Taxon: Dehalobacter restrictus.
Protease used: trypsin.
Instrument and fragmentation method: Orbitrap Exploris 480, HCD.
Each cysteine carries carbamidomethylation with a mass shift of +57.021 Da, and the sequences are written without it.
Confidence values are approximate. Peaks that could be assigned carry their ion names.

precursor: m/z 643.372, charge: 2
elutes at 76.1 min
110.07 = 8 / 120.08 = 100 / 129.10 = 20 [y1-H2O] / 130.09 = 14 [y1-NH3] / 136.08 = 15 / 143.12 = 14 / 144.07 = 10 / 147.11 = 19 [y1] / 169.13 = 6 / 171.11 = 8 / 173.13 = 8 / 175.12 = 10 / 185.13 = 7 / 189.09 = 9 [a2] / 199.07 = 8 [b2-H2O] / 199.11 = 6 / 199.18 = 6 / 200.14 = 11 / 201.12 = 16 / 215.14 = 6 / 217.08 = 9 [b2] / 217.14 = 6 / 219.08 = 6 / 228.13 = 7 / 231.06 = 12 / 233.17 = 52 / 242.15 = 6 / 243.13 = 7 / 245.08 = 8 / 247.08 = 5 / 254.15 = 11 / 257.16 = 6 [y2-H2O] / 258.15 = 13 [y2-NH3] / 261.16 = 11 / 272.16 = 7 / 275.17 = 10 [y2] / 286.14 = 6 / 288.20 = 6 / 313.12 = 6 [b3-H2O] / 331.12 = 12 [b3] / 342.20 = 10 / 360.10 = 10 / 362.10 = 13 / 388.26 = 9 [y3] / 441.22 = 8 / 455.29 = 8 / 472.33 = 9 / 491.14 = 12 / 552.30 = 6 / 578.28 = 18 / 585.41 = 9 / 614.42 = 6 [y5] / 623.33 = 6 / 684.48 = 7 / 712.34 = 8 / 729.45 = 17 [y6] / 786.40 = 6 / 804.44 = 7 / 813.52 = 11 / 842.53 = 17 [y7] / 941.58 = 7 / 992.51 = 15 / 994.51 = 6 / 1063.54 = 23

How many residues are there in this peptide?
It has 11 residues.

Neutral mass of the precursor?
Neutral mass = 2 × (m/z − 1.00728) = 1284.729 Da.

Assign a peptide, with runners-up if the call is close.
DTNLLDLLIQK 0.99
Likely co-fragmented peptide: FIMDDEIAGMLLHYMK, charge 3, m/z 642.98; its peaks: b2 261.16, y3 441.22, y4 578.28, y6 804.44, y8 992.51, y9 1063.54